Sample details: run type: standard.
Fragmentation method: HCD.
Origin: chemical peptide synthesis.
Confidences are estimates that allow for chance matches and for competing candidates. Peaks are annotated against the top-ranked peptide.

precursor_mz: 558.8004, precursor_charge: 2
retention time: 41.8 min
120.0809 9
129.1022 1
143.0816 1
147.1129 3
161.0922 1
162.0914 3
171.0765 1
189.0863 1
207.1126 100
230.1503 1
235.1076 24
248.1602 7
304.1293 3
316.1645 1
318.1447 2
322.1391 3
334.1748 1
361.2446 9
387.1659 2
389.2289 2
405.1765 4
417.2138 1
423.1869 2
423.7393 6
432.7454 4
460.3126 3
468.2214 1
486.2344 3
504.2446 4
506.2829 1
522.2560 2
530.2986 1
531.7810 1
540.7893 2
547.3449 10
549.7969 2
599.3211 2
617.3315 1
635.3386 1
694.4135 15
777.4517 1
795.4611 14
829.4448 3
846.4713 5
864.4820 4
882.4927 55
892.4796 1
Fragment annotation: 147.1129: y(1) +K | 248.1602: y(2) +T | 361.2446: y(3) +L | 460.3126: y(4) +V | 547.3449: y(5) +S | 694.4135: y(6) +F | 795.4611: y(7) +T | 882.4927: y(8) +S | 235.1076: b(2) +SF | 322.1391: b(3) +S | 423.1869: b(4) +T | 129.1022: y(1)-H2O | 230.1503: y(2)-H2O | 777.4517: y(7)-H2O | 389.2289: y(7)-H2O++ | 864.4820: y(8)-H2O | 432.7454: y(8)-H2O++ | 506.2829: y(9)-H2O++ | 304.1293: b(3)-H2O | 405.1765: b(4)-H2O | 207.1126: a(2) | 549.7969: precursor-H2O++ | 161.0922: int ST-CO | 171.0765: int ST-H2O | 189.0863: int ST | 316.1645: int FSV-H2O | 334.1748: int FSV | 120.0809: imm(F)
Top hit: SFSTFSVLTK [very strong]
Elemental formula: C52H81N11O16
Calculated monoisotopic mass: 1115.5863 Da
Precursor neutral mass: 1115.586 Da
Residues whose order the peaks leave open: S1-F2